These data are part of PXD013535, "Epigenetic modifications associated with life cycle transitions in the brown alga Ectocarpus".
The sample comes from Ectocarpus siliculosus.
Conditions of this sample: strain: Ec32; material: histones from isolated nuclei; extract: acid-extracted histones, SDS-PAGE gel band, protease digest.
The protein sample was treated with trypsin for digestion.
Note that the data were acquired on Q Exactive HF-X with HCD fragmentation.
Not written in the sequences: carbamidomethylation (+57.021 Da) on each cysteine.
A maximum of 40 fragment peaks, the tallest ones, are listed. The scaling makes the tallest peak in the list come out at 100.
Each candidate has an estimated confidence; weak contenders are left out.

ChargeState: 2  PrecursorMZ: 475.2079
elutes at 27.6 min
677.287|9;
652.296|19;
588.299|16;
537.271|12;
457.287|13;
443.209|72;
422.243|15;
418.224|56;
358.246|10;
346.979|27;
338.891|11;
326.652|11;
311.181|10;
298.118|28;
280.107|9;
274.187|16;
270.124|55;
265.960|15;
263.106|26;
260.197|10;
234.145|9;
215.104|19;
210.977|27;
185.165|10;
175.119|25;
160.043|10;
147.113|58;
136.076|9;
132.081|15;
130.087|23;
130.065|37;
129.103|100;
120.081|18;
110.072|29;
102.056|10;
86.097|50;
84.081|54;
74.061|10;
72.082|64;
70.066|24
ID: [Gln->pyro-Glu]-QWDDM[Oxidation]KK (99%)
Formula: C41H60N10O14S
Calculated monoisotopic mass: 948.4011 Da
Error: +0.1 ppm
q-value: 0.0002
Protein: Uncharacterized protein (Esi_0003_0221, D7FW46)
Protein positions: 49-55
Species: Ectocarpus siliculosus
Observed mass: 948.401 Da
Fragment assignments:
84.081 immonium K-NH3
129.103 y(1)-H2O
130.087 y(1)-NH3
147.113 y(1)
270.124 a(2)
280.107 b(2)-H2O
298.118 b(2)
326.652 y(5)^2
358.246 y(3)-CH4SO
422.243 y(3)
443.209 p-CH4SO^2
537.271 y(4)
588.299 y(5)-CH4SO
652.296 y(5)